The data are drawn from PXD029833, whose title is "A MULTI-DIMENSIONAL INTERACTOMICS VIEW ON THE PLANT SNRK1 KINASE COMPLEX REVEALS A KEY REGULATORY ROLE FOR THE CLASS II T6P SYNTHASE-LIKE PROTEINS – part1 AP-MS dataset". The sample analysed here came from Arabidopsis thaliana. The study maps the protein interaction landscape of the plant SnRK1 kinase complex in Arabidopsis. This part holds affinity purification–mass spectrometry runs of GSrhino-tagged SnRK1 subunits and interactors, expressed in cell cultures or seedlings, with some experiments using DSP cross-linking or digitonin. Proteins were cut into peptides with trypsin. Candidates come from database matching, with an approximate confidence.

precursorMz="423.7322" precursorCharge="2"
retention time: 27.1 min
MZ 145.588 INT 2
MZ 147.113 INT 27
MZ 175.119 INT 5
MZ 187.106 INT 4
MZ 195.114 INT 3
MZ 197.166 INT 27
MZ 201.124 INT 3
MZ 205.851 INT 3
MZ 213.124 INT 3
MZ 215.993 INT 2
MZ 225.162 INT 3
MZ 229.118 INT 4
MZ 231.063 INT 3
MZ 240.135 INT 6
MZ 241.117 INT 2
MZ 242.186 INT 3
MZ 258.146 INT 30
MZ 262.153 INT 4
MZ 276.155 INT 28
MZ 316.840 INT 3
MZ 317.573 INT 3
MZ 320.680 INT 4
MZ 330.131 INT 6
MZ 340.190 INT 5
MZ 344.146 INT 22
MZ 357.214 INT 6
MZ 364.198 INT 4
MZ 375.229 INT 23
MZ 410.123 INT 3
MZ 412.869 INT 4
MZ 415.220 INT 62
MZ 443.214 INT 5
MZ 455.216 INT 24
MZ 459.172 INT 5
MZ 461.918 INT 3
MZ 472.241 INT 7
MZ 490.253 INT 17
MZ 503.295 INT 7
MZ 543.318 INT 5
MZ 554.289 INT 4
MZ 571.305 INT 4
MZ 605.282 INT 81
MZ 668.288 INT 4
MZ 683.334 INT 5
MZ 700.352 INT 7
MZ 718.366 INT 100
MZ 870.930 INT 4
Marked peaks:
ion	m/z
y1 +K	147.113
y2 +E	276.155
y3 +V	375.229
y4 +D	490.253
y5 +D	605.282
y6 +I	718.366
b2 +KI	242.186
b3 +D	357.214
b4 +D	472.241
b5 +V	571.305
b6 +E	700.352
y2-H2O	258.146
b2-NH3	225.162
b3-NH3	340.190
b4-NH3	455.216
b5-NH3	554.289
b6-NH3	683.334
a5	543.318
p-NH3^2+	415.220
int(ID-CO)	201.124
int(ID)	229.118
int(DD)	231.063
int(DDV)	330.131
int(IDD)	344.146
int(IDDV)	443.214
int(DDVE)	459.172
Ranked matches: {"KIDDVEK": 0.99}
Modifications: none; Error: +0.5 ppm; Bond coverage: 6 of 6; Protein: Obg-like ATPase 1 (YchF1, Q9SA73); Location: 165-171; Species: Arabidopsis thaliana; Precursor neutral mass: 845.450 Da; Order taken from the database: none